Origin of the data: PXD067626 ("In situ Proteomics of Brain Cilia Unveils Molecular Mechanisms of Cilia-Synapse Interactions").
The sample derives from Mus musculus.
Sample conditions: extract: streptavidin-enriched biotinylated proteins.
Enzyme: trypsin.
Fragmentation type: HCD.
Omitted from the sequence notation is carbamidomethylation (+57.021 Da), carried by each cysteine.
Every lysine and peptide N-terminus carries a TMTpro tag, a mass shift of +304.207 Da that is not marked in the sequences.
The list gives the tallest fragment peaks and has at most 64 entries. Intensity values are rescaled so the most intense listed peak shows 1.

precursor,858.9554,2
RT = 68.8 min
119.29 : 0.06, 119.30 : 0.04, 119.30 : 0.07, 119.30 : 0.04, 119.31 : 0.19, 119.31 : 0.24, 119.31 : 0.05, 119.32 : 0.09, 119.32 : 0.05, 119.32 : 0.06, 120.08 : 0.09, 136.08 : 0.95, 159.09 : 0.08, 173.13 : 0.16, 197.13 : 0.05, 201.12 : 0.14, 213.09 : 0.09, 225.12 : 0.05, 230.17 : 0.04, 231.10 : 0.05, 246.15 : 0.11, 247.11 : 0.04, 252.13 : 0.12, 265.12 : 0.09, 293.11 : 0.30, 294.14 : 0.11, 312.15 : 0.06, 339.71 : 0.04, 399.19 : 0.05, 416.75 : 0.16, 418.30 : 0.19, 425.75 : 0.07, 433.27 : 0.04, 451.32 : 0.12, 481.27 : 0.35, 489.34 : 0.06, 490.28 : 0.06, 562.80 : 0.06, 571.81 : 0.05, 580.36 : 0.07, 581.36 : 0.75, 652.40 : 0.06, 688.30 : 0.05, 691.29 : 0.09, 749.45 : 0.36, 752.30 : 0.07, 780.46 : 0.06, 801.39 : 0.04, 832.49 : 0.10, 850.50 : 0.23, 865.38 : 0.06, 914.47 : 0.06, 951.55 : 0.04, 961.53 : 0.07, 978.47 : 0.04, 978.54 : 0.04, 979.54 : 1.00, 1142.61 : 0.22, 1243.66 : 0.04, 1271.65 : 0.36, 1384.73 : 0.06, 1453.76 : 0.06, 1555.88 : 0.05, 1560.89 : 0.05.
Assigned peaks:
* 136.08 = immonium Y
* 173.13 = int(IS-28)
* 201.12 = int(IS)
* 213.09 = int(TE-18)
* 231.10 = int(TE)
* 246.15 = y2
* 265.12 = int(EY-28)
* 293.11 = int(EY)
* 399.19 = int(PATE)
* 418.30 = b1
* 581.36 = b2
* 691.29 = int(PATEYE)
* 749.45 = b4
* 832.49 = b5-18
* 850.50 = b5
* 951.55 = a6
* 961.53 = b6-18
* 979.54 = b6
* 1142.61 = b7
* 1243.66 = a8
* 1271.65 = b8
* 1384.73 = b9
* 1453.76 = b10-18
Top candidate: LYPATEYEISLN (99%)
PTMs: only the fixed ones; Elemental formula: C73[13C]7H122N14[15N]2O25; Mass error: +1.2 ppm; Source protein: Tenascin-R (Tnr, Q8BYI9)